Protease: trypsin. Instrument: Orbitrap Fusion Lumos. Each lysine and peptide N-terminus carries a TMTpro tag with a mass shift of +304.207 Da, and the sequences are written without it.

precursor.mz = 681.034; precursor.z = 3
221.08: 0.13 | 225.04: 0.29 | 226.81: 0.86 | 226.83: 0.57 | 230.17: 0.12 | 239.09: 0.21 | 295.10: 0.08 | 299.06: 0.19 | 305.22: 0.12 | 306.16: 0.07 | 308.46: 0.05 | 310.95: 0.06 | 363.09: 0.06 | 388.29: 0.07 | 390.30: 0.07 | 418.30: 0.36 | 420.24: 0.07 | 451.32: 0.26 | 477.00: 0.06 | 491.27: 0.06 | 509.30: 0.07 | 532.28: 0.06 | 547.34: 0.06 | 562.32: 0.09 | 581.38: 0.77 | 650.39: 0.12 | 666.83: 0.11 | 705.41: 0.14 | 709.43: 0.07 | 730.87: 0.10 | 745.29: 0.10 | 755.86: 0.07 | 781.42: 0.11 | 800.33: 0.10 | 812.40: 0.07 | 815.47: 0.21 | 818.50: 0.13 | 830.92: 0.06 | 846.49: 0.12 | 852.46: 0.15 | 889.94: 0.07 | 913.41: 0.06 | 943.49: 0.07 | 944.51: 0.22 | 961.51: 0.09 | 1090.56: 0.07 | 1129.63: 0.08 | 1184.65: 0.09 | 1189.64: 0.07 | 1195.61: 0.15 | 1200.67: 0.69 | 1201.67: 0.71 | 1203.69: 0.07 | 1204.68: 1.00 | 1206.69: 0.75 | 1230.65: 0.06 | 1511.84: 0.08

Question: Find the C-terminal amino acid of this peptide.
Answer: Arginine, i.e. R.

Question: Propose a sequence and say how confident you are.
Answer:
  IMTMAVEDHQPPLVR: 99%

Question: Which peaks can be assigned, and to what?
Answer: 305.22 intact tag | 390.30 a1+ | 418.30 b1+ | 581.38 y5+ | 650.39 b3+ | 666.83 b9++ | 709.43 y6+ | 730.87 b10++ | 781.42 b4+ | 812.40 y14++ | 846.49 y7+ | 852.46 b5+ | 961.51 y8+ | 1090.56 y9+ | 1189.64 y10+ | 1195.61 b8+

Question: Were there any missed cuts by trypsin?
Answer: The peptide contains none.

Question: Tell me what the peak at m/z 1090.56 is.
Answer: m/z 1090.56 is due to y9+, that is, the last 9 residues (EDHQPPLVR), charge 1+.

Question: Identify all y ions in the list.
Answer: y5, y6, y7, y8, y9, y10 and y14.

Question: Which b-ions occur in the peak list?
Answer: b1, b3, b4, b5, b8, b9 and b10.